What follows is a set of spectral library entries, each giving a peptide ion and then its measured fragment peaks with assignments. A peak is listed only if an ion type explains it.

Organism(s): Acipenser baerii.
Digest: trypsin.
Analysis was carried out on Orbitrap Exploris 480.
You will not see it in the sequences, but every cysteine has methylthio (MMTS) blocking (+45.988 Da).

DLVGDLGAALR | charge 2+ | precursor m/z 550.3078
157.096   14 [internal-VG]
175.118   14 [y1]
201.123   69 [a2]
229.120   49 [b2]
272.124   9 [internal-VGD]
328.187   5 [b3]
359.241   7 [y3]
487.298   35 [y5]
600.382   43 [y6]
715.411   13 [y7]
772.428   100 [y8]
871.499   41 [y9]
Match probability: 99%